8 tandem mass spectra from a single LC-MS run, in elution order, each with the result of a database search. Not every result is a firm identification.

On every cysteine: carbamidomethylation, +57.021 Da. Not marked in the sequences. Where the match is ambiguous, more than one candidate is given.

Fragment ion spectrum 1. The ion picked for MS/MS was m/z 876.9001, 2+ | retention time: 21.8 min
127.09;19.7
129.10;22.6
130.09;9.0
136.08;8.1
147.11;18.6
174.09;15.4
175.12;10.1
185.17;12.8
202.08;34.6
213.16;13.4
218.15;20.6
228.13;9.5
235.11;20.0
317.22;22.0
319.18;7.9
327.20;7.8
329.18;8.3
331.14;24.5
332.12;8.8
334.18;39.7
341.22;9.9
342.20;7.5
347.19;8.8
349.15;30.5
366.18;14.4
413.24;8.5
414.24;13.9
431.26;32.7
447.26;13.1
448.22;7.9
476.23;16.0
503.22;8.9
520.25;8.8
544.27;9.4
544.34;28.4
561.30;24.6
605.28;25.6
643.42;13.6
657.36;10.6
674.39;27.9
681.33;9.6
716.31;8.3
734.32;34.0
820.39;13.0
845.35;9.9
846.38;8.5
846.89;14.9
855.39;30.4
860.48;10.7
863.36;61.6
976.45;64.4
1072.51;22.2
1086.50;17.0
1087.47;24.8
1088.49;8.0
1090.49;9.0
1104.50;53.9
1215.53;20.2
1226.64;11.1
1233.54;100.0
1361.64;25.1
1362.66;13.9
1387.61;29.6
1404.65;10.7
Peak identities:
147.11  y1 +K
218.15  y2 +A
347.19  y3 +E
476.23  y4 +E
605.28  y5 +E
734.32  y6 +E
863.36  y7 +E
976.45  y8 +L
1104.50  y9 +Q
1233.54  y10 +E
1404.65  y11 +K[+43.0058]
202.08  b2 +NS
349.15  b3 +F
520.25  b4 +K[+43.0058]
129.10  y1-H2O
130.09  y1-NH3
329.18  y3-H2O
716.31  y6-H2O
845.35  y7-H2O
1086.50  y9-H2O
1087.47  y9-NH3
1215.53  y10-H2O
1387.61  y11-NH3
331.14  b3-H2O
332.12  b3-NH3
503.22  b4-NH3
174.09  a2
235.11  internal-SF
319.18  internal-FK[+43.0058]
448.22  internal-FK[+43.0058]E
Proposed sequence: NSFK[+43.0058]EQLEEEEEAK
ID confidence: fairly high

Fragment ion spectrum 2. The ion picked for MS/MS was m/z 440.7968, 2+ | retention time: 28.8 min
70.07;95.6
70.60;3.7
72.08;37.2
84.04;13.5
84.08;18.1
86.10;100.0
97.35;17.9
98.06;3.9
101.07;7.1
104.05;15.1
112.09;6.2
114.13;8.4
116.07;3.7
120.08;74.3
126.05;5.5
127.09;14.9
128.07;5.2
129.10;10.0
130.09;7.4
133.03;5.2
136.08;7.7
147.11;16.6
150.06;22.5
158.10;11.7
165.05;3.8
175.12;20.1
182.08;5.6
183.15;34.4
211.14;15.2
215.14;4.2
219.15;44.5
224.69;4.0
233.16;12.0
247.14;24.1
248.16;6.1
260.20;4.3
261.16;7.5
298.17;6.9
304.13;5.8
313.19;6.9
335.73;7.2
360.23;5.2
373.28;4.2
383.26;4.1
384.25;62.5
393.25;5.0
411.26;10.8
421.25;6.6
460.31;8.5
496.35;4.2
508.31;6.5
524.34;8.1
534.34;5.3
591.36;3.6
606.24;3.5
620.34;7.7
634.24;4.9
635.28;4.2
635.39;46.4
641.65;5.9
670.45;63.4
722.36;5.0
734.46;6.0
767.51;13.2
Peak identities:
147.11  y1 +K
260.20  y2 +I
373.28  y3 +I
84.04  b1 +[+26.0157]-G
411.26  b4 +LIT
508.31  b5 +P
129.10  y1-H2O
130.09  y1-NH3
393.25  b4-H2O
383.26  a4
70.07  P immonium
84.08  K-NH3 immonium
86.10  L/I immonium
Proposed sequence: [+26.0157]-GLITPIIK
ID confidence: low
Could also be: LPLPVTIK [very low]
Different peptides fit this precursor.

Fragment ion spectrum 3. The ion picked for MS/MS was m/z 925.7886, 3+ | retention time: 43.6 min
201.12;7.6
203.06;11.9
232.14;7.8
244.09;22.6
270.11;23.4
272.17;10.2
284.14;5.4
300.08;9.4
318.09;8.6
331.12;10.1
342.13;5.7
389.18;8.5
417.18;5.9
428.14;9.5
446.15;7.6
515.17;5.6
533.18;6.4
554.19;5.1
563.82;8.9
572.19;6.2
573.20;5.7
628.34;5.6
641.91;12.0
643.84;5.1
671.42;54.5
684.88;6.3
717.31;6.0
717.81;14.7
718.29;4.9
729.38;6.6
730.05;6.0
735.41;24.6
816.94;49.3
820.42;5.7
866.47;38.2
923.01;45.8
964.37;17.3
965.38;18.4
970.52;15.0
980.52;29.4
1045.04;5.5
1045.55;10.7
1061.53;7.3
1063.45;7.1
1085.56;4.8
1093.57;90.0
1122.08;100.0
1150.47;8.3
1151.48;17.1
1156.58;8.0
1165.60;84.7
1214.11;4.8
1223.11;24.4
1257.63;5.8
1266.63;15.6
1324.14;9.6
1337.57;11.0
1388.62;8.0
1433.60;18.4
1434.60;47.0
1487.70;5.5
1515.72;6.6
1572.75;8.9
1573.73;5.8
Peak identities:
671.42  y6
970.52  y9 +PSN[+0.9840]
563.82  y10^2+ +R
628.34  y11^2+ +E
684.88  y12^2+ +I
735.41  y13^2+ +T
816.94  y14^2+ +Y
866.47  y15^2+ +V
923.01  y16^2+ +L
980.52  y17^2+ +D
1045.04  y18^2+ +E
1093.57  y19^2+ +P
1122.08  y20^2+ +G
1165.60  y21^2+ +S
1223.11  y22^2+ +D
1266.63  y23^2+ +S
1324.14  y24^2+ +D
244.09  b3 +GAD
331.12  b4 +S
446.15  b5 +D
533.18  b6 +S
1156.58  y21-H2O^2+
1214.11  y22-H2O^2+
1257.63  y23-H2O^2+
428.14  b5-H2O
515.17  b6-H2O
572.19  b7-H2O
203.06  internal-DS
300.08  internal-DSD-H2O
318.09  internal-DSD
342.13  internal-PED
1045.55  y18^2+ isotope
Proposed sequence: GADSDSGPEDLVYTIERPSN[+0.9840]GQVVLR
ID confidence: fairly high

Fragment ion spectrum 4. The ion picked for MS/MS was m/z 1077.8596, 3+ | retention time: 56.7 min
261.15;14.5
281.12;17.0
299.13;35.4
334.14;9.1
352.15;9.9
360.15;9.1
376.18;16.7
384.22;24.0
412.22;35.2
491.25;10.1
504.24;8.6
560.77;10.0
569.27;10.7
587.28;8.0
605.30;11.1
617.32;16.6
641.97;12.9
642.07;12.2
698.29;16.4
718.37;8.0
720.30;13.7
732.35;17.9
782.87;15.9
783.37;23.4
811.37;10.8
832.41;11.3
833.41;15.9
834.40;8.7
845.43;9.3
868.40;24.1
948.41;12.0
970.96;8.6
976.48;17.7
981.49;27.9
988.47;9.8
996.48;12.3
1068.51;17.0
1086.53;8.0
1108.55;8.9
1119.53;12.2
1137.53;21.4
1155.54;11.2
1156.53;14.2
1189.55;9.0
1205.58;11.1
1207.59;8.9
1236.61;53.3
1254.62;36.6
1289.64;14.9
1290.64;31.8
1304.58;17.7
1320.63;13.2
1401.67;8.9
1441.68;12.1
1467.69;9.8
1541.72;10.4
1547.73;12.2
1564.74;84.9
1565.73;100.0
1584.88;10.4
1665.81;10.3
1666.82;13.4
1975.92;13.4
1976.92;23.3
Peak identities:
261.15  y2 +NK
376.18  y3 +N[+0.9840]
504.24  y4 +Q
617.32  y5 +L
732.35  y6 +D
845.43  y7 +I
976.48  y8 +M
1205.58  y10 +TQ
1320.63  y11 +D
1467.69  y12 +F
1564.74  y13 +P
782.87  y13^2+
1975.92  y17
988.47  y17^2+
1565.73  y28^2+
698.29  b6
811.37  b7 +L
868.40  b8 +G
981.49  b9 +L
491.25  b9^2+
1068.51  b10 +S
1155.54  b11 +S
1254.62  b12 +V
1665.81  b16
833.41  b16^2+
1086.53  y9-H2O
1547.73  y13-NH3
1137.53  b11-H2O
569.27  b11-H2O^2+
1236.61  b12-H2O
281.12  internal-PSN-H2O
299.13  internal-PSN
360.15  internal-PFD
412.22  internal-PSNI
720.30  internal-PFDTQM
783.37  y13^2+ isotope
1156.53  b11 isotope
1666.82  b16 isotope
1976.92  y17 isotope
Proposed sequence: VVHCSDLGLSSVPSNIPFDTQMIDLQN[+0.9840]NK via the M+2 peak
ID confidence: fairly high

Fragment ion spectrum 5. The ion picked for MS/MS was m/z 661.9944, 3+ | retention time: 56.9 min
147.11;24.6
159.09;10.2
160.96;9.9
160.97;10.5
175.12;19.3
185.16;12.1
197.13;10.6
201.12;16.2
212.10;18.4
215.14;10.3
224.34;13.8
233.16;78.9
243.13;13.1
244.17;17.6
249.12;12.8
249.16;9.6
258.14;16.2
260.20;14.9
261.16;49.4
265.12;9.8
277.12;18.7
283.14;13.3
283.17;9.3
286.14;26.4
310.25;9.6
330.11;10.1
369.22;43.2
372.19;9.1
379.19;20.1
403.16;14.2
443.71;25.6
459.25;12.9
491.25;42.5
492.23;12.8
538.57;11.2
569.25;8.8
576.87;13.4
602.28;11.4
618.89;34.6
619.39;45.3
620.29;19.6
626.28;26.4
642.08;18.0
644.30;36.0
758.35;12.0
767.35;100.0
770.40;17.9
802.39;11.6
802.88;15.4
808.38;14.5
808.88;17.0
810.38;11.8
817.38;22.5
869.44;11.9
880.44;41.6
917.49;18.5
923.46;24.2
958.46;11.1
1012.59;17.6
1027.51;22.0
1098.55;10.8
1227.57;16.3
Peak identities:
147.11  y1 +K
491.25  y4 +TQD
620.29  y5 +E
767.35  y6 +F
880.44  y7 +I
1027.51  y8 +F
1098.55  y9 +A
1227.57  y10 +E
372.19  b3 +EK[+43.0058]A
644.30  b6 +ANS
379.19  b7^2+ +L
443.71  b8^2+ +E
602.28  y5-H2O
283.14  b2-H2O
626.28  b6-H2O
Proposed sequence: EK[+43.0058]AANSLEAFIFETQDK
ID confidence: low
Could also be: [+43.0058]-EKAANSLEAFIFETQDK [very low]
Same sequence; the site is what is uncertain.

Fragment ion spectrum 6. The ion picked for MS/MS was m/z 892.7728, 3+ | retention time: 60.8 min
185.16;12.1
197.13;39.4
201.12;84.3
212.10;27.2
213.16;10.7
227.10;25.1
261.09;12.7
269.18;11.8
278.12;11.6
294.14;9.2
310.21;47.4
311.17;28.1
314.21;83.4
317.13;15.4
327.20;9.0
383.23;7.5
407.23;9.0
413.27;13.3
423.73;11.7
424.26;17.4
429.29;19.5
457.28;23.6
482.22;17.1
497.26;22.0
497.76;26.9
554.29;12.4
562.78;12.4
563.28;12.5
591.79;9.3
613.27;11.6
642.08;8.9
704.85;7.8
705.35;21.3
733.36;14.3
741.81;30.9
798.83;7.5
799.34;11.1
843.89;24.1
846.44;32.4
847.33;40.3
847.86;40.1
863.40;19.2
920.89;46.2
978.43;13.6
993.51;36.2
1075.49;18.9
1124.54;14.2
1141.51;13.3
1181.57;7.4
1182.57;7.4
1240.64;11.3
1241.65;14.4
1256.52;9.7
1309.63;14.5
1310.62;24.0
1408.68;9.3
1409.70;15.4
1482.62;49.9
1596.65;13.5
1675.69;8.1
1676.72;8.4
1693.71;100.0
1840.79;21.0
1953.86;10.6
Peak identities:
482.22  y4
613.27  y5 +M
863.40  y7 +HL
978.43  y8 +D
1141.51  y9 +Y
1256.52  y10 +D
1482.62  y12 +PE
741.81  y12^2+
1596.65  y13 +N
798.83  y13^2+
1693.71  y14 +P
1840.79  y15 +F
920.89  y15^2+
1953.86  y16 +L
1075.49  y18^2+ +PV
201.12  b2 +SL
314.21  b3 +L
413.27  b4 +V
1675.69  y14-H2O
185.16  internal-LV-CO
197.13  internal-PV
212.10  internal-NP
213.16  internal-LV
227.10  internal-PE
310.21  internal-PVL
311.17  internal-VNP
327.20  internal-LVN
457.28  internal-PVLF
799.34  y13^2+ isotope
Proposed sequence: SLLVNPVLFPNPEDYDHLMGYDK
ID confidence: high

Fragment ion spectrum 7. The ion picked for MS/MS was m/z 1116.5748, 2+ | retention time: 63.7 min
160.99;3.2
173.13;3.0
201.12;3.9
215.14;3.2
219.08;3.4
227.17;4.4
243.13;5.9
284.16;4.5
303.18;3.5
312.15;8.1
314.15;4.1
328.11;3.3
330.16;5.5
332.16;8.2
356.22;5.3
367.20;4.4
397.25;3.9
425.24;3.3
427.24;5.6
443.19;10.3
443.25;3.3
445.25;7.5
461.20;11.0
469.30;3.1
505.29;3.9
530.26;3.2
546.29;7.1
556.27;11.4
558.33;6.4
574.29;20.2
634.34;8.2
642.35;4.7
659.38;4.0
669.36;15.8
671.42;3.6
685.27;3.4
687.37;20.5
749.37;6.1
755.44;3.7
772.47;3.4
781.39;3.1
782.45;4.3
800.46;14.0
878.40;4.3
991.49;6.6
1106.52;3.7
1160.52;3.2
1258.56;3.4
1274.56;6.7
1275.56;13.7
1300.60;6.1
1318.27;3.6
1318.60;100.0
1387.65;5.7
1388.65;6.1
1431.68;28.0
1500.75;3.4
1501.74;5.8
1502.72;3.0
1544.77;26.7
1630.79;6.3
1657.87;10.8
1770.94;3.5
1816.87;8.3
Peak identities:
505.29  y5
634.34  y6 +E
749.37  y7 +D
878.40  y8 +E
991.49  y9 +I
1106.52  y10 +D
1318.60  y12 +PD
1431.68  y13 +L
1544.77  y14 +L
1657.87  y15 +I
1770.94  y16 +L
243.13  b2 +EL
330.16  b3 +S
461.20  b4 +M
574.29  b5 +L
687.37  b6 +I
800.46  b7 +L
1300.60  y12-H2O
312.15  b3-H2O
443.19  b4-H2O
556.27  b5-H2O
669.36  b6-H2O
782.45  b7-H2O
215.14  a2
546.29  a5
659.38  a6
772.47  a7
173.13  internal-LS-CO
201.12  internal-LS
219.08  internal-SM
227.17  internal-LI
314.15  internal-LSM-H2O
328.11  internal-PDD
332.16  internal-LSM
445.25  internal-LSML
685.27  internal-PDDIED
Proposed sequence: ELSMLILLPDDIEDESTGLK via the M+1 peak
ID confidence: high

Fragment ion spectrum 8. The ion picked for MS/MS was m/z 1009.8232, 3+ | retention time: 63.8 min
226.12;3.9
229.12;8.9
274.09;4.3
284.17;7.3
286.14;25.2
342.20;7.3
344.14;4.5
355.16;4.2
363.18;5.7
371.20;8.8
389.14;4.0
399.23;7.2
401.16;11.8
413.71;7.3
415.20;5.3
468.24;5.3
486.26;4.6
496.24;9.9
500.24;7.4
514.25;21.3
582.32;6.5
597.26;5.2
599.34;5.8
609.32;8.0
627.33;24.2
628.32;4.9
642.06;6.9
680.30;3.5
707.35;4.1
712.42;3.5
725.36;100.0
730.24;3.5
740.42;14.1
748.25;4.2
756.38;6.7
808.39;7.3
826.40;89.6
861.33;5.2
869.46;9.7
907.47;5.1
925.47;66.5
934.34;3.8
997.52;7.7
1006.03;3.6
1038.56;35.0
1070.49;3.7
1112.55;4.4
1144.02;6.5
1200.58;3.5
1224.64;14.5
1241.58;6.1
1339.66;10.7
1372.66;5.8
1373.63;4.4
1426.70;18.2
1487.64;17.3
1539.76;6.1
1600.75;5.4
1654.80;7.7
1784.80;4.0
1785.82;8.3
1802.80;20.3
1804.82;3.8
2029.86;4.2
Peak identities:
284.17  y2 +HK
371.20  y3 +S
500.24  y4 +E
725.36  y6 +PQ
363.18  y6^2+
826.40  y7 +T
413.71  y7^2+
925.47  y8 +V
1038.56  y9 +L
1224.64  y10 +W
1339.66  y11 +D
1426.70  y12 +S
1539.76  y13 +L
1654.80  y14 +D
1785.82  y15 +M
1144.02  y19^2+
1200.58  y20^2+ +L
286.14  b3 +IGD
399.23  b4 +L
514.25  b5 +D
627.33  b6 +L
740.42  b7 +L
869.46  b8 +E
997.52  b9 +Q
1112.55  b10 +D
1241.58  b11 +E
1487.64  b13 +MD
1600.75  b14 +L
1802.80  b16 +SD
707.35  y6-H2O
808.39  y7-H2O
907.47  y8-H2O
1070.49  y18-H2O^2+
496.24  b5-H2O
609.32  b6-H2O
1784.80  b16-H2O
486.26  a5
599.34  a6
712.42  a7
226.12  internal-PQ
229.12  internal-DL
342.20  internal-LDL
344.14  internal-DLD
355.16  internal-PQE
389.14  internal-SDW
401.16  internal-GDLD
415.20  internal-DWL
Proposed sequence: IGDLDLLEQDEMDLSDWLVTPQESHK via the M+1 peak
ID confidence: fairly high

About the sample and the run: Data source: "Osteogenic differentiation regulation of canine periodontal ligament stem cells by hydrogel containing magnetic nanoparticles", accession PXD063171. Organism: Canis lupus lupus. Proteins extracted in urea/TEAB with protease inhibitor (EasyPep kit), reduced with TCEP, alkylated with iodoacetamide, digested 3 h, cleaned up, dried and resuspended in 0.1% formic acid; analysed on a Q Exactive. Conditions of this sample: material: periodontal ligament stem cells. Protease for the digest: trypsin. What were the spectra measured on? Q Exactive.